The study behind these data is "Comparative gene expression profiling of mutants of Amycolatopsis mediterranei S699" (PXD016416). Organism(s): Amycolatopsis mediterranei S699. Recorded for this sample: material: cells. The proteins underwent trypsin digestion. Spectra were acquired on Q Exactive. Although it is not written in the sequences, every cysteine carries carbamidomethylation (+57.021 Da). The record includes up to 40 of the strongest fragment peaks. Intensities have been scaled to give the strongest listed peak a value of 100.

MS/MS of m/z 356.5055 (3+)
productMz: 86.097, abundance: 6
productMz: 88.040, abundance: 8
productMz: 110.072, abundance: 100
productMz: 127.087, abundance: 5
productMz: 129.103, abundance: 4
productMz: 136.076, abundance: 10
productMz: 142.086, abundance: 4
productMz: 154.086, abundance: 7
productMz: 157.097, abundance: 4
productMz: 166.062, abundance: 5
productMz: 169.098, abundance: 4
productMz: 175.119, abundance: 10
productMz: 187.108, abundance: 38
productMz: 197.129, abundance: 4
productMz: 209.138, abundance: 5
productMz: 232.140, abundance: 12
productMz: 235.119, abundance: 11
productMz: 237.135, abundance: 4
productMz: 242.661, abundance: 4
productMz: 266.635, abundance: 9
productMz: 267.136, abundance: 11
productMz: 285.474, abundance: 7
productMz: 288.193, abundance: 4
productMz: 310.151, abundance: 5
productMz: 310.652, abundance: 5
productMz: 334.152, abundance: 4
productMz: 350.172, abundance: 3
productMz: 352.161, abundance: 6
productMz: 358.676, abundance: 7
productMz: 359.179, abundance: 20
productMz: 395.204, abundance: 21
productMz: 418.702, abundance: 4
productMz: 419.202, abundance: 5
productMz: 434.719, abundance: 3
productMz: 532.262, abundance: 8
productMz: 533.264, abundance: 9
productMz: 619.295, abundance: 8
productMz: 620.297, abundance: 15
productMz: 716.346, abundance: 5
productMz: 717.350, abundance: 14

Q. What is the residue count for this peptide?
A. Peptide length = 9 residues.

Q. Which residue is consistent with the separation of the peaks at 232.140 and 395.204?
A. The gap equals 163.064 and corresponds to tyrosine (Y), which has a residue mass of 163.063.

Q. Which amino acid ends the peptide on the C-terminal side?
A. R = arginine.

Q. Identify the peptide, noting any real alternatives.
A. DVHPSHYGR
Chance of being right: 99%

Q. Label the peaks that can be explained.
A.
110.072: H immonium
187.108: a2
395.204: y3
232.140: y2
235.119: int. HP
136.076: Y immonium
175.119: y1
266.635: y4²⁺
619.295: y5
532.262: y4
88.040: a1
358.676: y6²⁺
352.161: b3
716.346: y6
209.138: int. VH-CO
310.151: y5²⁺
237.135: int. VH
334.152: b3-H2O

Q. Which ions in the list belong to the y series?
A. y1, y2, y3, y4, y5 and y6.